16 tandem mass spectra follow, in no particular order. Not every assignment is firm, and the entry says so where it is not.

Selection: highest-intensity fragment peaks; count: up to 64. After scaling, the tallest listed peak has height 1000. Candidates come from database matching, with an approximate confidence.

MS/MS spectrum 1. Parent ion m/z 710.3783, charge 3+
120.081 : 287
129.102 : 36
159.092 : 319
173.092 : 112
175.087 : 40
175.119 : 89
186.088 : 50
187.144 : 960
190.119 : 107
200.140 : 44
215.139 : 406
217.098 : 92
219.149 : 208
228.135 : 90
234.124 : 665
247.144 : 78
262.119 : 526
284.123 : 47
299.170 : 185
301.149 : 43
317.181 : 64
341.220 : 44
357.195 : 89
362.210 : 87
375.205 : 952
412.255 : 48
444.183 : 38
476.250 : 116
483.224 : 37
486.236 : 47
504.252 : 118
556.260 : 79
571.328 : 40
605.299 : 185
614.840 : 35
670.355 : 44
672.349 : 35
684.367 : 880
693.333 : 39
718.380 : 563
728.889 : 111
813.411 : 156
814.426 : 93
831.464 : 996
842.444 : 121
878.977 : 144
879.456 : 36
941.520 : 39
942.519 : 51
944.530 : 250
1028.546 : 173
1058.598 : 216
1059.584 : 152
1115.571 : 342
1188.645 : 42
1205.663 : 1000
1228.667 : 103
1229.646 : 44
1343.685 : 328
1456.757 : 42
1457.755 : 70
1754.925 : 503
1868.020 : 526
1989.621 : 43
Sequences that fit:
* NFLANLLDLSSKEPPSVER - 99%
PTMs: none | Bonds covered: 12 of 18 | Taxon: Trichoplusia ni | Precursor neutral mass: 2128.113 Da | Stretches of unproven order: N1-F2, N5-L6, P14-E18
Peak labels: 175.119 = y1 | 684.367 = y6 | 813.411 = y7 | 941.520 = y8 | 1028.546 = y9 | 1115.571 = y10 | 1228.667 = y11 | 614.840 = y11^2 | 1343.685 = y12 | 672.349 = y12^2 | 1456.757 = y13 | 728.889 = y13^2 | 842.444 = y15^2 | 1754.925 = y16 | 1868.020 = y17 | 262.119 = b2 | 375.205 = b3 | 1188.645 = b11 | 357.195 = b3-H2O | 234.124 = a2 | 186.088 = internal-AN | 200.140 = internal-NL-CO | 228.135 = internal-NL | 299.170 = internal-LAN | 341.220 = internal-NLL | 412.255 = internal-LANL | 120.081 = imm. F | 1457.755 = y13 isotope

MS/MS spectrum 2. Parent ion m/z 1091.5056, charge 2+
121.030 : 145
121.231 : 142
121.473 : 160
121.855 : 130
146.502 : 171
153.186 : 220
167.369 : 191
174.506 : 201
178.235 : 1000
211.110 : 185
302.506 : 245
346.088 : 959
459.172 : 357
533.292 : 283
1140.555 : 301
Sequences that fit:
* DDDLLLNENYSEIDTDVAK - 60%
Precursor neutral mass: 2180.997 Da
Peak labels: 533.292 = y5 | 1140.555 = y10 | 346.088 = b3 | 459.172 = b4

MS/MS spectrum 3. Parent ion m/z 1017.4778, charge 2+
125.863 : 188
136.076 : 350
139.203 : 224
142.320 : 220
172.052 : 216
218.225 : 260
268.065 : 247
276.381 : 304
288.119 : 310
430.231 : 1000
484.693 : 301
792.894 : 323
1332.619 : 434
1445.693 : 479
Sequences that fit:
* ESAVMALEDVSFSTHPGEK - 60%
Precursor neutral mass: 2032.941 Da
Peak labels: 430.231 = y4 | 1332.619 = y12 | 1445.693 = y13 | 288.119 = b3

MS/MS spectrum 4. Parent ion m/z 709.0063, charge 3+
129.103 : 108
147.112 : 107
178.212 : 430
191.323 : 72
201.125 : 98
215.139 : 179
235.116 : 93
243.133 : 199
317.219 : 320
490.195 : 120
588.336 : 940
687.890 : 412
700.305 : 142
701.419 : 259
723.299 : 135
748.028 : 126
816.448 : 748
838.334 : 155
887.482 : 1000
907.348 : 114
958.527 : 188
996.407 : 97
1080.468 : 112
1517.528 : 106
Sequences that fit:
* LEPHSQSGEDSAADLGVDGIK - 90%
PTMs: none | Bonds covered: 9 of 20 | Taxon: Trichoplusia ni | Precursor neutral mass: 2123.997 Da | Stretches of unproven order: L1-E2, P3-D10, G16-D18, G19-I20
Peak labels: 147.112 = y1 | 317.219 = y3 | 588.336 = y6 | 701.419 = y7 | 816.448 = y8 | 887.482 = y9 | 958.527 = y10 | 243.133 = b2 | 1080.468 = b10 | 129.103 = y1-H2O | 215.139 = a2

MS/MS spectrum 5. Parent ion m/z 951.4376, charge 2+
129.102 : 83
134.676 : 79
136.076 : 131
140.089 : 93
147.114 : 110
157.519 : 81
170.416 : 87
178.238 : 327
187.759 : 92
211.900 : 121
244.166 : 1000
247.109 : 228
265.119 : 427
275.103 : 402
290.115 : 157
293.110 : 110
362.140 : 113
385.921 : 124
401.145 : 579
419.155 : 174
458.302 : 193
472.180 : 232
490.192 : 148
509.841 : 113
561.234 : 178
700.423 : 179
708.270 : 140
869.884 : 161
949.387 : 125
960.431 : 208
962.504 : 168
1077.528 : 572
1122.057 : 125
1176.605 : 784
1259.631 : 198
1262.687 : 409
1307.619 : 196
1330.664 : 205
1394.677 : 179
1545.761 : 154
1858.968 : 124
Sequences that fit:
* EYGSAAM[Oxidation]VDMMLETLPK - 99%
PTMs: oxidation on M7 | Bonds covered: 9 of 16 | Precursor neutral mass: 1900.861 Da | Stretches of unproven order: E1-Y2, G3-A5, A6-M7, L12-E13, T14-L15
Peak labels: 147.114 = y1 | 244.166 = y2 | 458.302 = y4 | 700.423 = y6 | 962.504 = y8 | 1077.528 = y9 | 1176.605 = y10 | 1394.677 = y12 | 293.110 = b2 | 129.102 = y1-H2O | 1545.761 = y15-CH4SO | 275.103 = b2-H2O | 419.155 = b4-H2O | 490.192 = b5-H2O | 561.234 = b6-H2O | 708.270 = b7-H2O | 265.119 = a2 | 290.115 = internal-AAM[Oxidation] | 362.140 = internal-M[Oxidation]VD | 136.076 = imm. Y

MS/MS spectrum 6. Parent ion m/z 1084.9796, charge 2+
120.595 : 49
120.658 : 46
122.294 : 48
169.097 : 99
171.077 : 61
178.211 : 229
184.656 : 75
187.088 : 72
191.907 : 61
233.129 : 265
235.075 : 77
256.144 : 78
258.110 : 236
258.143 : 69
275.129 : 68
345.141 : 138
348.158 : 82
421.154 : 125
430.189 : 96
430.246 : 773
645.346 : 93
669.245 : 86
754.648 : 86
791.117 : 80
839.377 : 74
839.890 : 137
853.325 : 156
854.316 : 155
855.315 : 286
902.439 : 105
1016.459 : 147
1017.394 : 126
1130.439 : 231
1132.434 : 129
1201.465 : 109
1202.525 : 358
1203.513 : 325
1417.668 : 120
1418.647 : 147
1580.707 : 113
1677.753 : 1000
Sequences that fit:
* SSTSEPYSQWNEQSQPWK - 90%
PTMs: none | Bonds covered: 6 of 17 | Taxon: Trichoplusia ni | Precursor neutral mass: 2167.945 Da | Stretches of unproven order: S1-E5, S8-N11, E12-Q13, S14-Q15, P16-K18
Peak labels: 430.246 = y3 | 645.346 = y5 | 902.439 = y7 | 1417.668 = y11 | 1580.707 = y12 | 1677.753 = y13 | 839.377 = y13^2 | 258.110 = b3-H2O | 345.141 = b4-H2O | 348.158 = internal-PYS

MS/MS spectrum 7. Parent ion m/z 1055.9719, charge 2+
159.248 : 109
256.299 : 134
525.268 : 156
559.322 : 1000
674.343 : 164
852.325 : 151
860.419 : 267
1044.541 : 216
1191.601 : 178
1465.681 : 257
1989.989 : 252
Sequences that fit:
* STDNEVC[Carbamidomethyl]NFAIADDPSISR - 90%
PTMs: carbamidomethylation on C7 | Bonds covered: 6 of 18 | Taxon: Trichoplusia ni | Precursor neutral mass: 2109.929 Da | Stretches of unproven order: S1-V6, C7-N8, A10-I11, A12-D13, P15-R19
Peak labels: 559.322 = y5 | 674.343 = y6 | 860.419 = y8 | 1044.541 = y10 | 1191.601 = y11 | 1465.681 = y13

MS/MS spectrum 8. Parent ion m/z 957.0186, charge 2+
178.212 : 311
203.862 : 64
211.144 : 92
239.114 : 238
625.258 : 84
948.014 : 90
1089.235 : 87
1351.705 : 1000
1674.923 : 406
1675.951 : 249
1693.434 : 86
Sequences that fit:
* HTPLLPAEGALFLTNYR - 60%
Precursor neutral mass: 1912.023 Da
Peak labels: 1351.705 = y12 | 1674.923 = y15 | 239.114 = b2 | 948.014 = p-H2O^2 | 211.144 = internal-PL

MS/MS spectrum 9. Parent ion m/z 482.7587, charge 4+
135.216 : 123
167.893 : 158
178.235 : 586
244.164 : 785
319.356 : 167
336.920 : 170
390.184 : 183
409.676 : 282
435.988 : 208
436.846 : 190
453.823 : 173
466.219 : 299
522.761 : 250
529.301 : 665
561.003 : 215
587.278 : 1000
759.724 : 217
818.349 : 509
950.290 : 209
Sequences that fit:
* DEDHLAHIIELLGDIPK - 90%
PTMs: none | Bonds covered: 6 of 16 | Precursor neutral mass: 1927.006 Da | Stretches of unproven order: D1-H7, G13-I15, P16-K17
Peak labels: 244.164 = y2 | 529.301 = y5 | 818.349 = b7 | 409.676 = b7^2 | 466.219 = b8^2 | 522.761 = b9^2 | 587.278 = b10^2

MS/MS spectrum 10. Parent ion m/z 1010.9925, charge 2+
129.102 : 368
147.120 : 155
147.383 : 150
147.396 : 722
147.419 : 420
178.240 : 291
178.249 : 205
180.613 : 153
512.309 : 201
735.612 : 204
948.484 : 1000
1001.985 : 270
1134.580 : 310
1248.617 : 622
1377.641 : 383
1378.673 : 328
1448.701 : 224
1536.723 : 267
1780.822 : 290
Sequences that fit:
* KLDESAENSVTQQVESTR - 90%
PTMs: none | Bonds covered: 5 of 17 | Taxon: Trichoplusia ni | Precursor neutral mass: 2019.970 Da | Stretches of unproven order: K1-S5, S9-V10, T11-R18
Peak labels: 948.484 = y8 | 1134.580 = y10 | 1248.617 = y11 | 1377.641 = y12 | 1448.701 = y13 | 1001.985 = p-H2O^2

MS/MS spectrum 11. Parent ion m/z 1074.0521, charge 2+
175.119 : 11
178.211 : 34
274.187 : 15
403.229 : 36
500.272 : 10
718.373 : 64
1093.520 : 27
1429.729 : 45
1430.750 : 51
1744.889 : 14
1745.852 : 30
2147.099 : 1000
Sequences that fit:
* ALSEVVGERLPYDSLDEVR - 90%
PTMs: none | Bonds covered: 6 of 18 | Taxon: Trichoplusia ni | Precursor neutral mass: 2146.090 Da | Stretches of unproven order: A1-V5, V6-L10, P11-D13, S14-D16
Peak labels: 175.119 = y1 | 274.187 = y2 | 403.229 = y3 | 718.373 = y6 | 1093.520 = y9 | 500.272 = b5 | 1429.729 = b13 | 1744.889 = b16 | 2147.099 = p

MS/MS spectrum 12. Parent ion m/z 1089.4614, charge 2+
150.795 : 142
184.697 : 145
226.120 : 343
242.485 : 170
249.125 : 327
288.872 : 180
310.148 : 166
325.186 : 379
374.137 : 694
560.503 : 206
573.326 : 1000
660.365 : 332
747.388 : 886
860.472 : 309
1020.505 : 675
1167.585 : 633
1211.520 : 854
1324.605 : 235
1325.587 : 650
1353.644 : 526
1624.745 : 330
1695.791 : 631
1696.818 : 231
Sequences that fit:
* EFDADSC[Carbamidomethyl]WFC[Carbamidomethyl]LSSPTVEK - 90%
PTMs: carbamidomethylation on C7 and carbamidomethylation on C10 | Bonds covered: 7 of 17 | Taxon: Trichoplusia ni | Precursor neutral mass: 2176.908 Da | Stretches of unproven order: E1-C7, P14-K18
Peak labels: 573.326 = y5 | 660.365 = y6 | 747.388 = y7 | 860.472 = y8 | 1020.505 = y9 | 1167.585 = y10 | 1353.644 = y11 | 374.137 = b3-H2O | 249.125 = a2

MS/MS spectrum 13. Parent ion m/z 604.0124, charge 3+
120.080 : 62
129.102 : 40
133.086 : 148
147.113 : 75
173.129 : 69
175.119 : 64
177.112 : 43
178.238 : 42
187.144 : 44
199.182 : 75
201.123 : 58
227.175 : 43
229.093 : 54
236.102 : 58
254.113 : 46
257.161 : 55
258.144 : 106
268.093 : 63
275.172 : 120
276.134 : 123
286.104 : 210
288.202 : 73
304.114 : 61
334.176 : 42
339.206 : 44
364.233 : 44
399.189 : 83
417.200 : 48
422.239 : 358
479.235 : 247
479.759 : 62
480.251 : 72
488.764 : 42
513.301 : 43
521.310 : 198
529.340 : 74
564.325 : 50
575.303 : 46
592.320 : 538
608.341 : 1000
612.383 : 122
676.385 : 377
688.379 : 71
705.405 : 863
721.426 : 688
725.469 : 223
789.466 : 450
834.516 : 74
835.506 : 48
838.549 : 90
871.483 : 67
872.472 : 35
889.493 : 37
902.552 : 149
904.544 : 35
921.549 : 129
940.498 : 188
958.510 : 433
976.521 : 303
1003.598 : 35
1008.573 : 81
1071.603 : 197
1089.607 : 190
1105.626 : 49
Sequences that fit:
* NNLHILPSSLISVFQK - 99%
PTMs: none | Bonds covered: 13 of 15 | Precursor neutral mass: 1809.015 Da | Stretches of unproven order: L3-H4
Peak labels: 147.113 = y1 | 275.172 = y2 | 422.239 = y3 | 521.310 = y4 | 608.341 = y5 | 721.426 = y6 | 834.516 = y7 | 921.549 = y8 | 1008.573 = y9 | 1105.626 = y10 | 229.093 = b2 | 479.235 = b4 | 592.320 = b5 | 705.405 = b6 | 889.493 = b8 | 976.521 = b9 | 488.764 = b9^2 | 1089.607 = b10 | 129.102 = y1-H2O | 257.161 = y2-H2O | 258.144 = y2-NH3 | 688.379 = b6-NH3 | 871.483 = b8-H2O | 872.472 = b8-NH3 | 958.510 = b9-H2O | 479.759 = b9-H2O^2 | 480.251 = b9-NH3^2 | 1071.603 = b10-H2O | 564.325 = a5 | 173.129 = internal-SL-CO | 199.182 = internal-IL-CO | 201.123 = internal-SL | 227.175 = internal-IL | 276.134 = internal-FQ | 334.176 = internal-SVF | 364.233 = internal-LHI | 120.080 = imm. F

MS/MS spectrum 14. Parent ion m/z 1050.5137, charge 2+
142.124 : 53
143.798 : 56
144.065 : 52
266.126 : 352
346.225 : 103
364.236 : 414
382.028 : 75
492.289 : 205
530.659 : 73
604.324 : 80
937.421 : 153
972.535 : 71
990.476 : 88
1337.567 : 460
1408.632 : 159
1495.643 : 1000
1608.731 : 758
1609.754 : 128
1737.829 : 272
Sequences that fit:
* LIHQLSASMEQEEAMINR - 90%
PTMs: none | Bonds covered: 8 of 17 | Precursor neutral mass: 2099.013 Da | Stretches of unproven order: S8-E10, Q11-E13, A14-R18
Peak labels: 604.324 = y5 | 990.476 = y8 | 1337.567 = y11 | 1408.632 = y12 | 1495.643 = y13 | 1608.731 = y14 | 937.421 = y16^2 | 364.236 = b3 | 492.289 = b4 | 346.225 = b3-H2O | 266.126 = internal-HQ

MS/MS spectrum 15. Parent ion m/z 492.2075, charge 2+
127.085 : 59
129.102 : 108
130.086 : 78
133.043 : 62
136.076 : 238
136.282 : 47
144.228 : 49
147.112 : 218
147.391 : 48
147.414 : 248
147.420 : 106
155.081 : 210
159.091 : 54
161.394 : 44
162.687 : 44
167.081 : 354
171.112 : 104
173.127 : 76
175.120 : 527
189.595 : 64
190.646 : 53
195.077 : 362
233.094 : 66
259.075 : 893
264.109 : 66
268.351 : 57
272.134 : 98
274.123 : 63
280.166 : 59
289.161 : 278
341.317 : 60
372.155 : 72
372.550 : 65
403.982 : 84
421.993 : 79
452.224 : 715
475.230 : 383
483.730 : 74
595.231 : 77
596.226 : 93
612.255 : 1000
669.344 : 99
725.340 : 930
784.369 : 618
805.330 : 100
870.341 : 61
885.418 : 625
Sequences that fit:
* [Gln->pyro-Glu]-QM[Oxidation]LC[Carbamidomethyl]YNR - 99%
PTMs: cyclisation to pyroglutamate on the N-terminus, oxidation on M2 and carbamidomethylation on C4 | Bonds covered: 5 of 6 | Precursor neutral mass: 982.400 Da | Stretches of unproven order: Q1-M2
Peak labels: 175.120 = y1 | 289.161 = y2 | 452.224 = y3 | 612.255 = y4 | 725.340 = y5 | 259.075 = b2 | 372.155 = b3 | 272.134 = y2-NH3 | 595.231 = y4-NH3 | 195.077 = b2-CH4SO | 274.123 = internal-LC[Carbamidomethyl] | 133.043 = imm. C(cam) | 136.076 = imm. Y

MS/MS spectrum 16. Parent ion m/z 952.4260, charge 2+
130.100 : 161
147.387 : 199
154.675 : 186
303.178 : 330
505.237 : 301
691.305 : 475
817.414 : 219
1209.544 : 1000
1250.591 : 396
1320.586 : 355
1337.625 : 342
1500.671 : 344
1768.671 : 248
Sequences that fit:
* STQSYQGAQYVGESDQR - 90%
PTMs: none | Bonds covered: 6 of 16 | Precursor neutral mass: 1902.837 Da | Stretches of unproven order: S1-S4, G7-V11, G12-E13, S14-D15, Q16-R17
Peak labels: 303.178 = y2 | 505.237 = y4 | 691.305 = y6 | 1209.544 = y11 | 1337.625 = y12 | 1500.671 = y13 | 1320.586 = y12-NH3

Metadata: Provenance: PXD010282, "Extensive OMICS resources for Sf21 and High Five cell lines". Species in the dataset: Spodoptera frugiperda and Trichoplusia ni. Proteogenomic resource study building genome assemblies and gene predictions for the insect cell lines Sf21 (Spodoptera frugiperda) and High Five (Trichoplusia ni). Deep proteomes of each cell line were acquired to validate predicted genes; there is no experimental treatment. enzyme=trypsin. Where isotope peaks gave a fragment's charge, it was converted to its singly charged m/z.